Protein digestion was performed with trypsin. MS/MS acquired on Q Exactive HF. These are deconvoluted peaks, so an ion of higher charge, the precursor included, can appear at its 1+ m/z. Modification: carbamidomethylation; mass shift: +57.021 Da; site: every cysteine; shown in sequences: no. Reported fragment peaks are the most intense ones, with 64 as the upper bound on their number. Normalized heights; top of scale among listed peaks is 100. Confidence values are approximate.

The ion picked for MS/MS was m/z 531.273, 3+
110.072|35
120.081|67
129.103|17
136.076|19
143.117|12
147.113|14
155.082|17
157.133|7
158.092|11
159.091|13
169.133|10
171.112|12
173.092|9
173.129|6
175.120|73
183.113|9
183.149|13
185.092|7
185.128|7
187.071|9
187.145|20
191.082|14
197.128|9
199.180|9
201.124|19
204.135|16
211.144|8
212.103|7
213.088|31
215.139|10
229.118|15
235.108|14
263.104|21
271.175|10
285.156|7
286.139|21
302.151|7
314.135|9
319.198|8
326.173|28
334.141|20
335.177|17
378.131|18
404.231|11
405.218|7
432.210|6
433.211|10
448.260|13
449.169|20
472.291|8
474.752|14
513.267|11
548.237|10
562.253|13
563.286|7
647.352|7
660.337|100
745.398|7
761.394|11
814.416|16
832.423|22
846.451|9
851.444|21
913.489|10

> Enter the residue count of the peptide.
15 residues long.

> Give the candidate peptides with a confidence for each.
LDFDAVVATPDLMGK [0.99]

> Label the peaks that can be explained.
imm. F	120.081
y1-H2O	129.103
y1	147.113
a2	201.124
y2	204.135
b2	229.118
int. DAV	286.139
int. TPD	314.135
int. PDL	326.173
int. FDA	334.141
y3	335.177
int. DFD	378.131
int. FDAV	433.211
y4	448.260
int. DFDA	449.169
b5	562.253
y5	563.286
y6	660.337
y7	761.394
y8-H2O	814.416
y8	832.423
y9-H2O	913.489

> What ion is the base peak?
Ion y6 is the peak at m/z 660.337: the last 6 residues (PDLMGK), charge 1+.

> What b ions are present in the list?
b2 and b5.

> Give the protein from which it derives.
Large ribosomal subunit protein uL1 (rplA, A0ABY3Z420), residues 108 to 122.

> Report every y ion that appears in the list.
y1, y2, y3, y4, y5, y6, y7 and y8.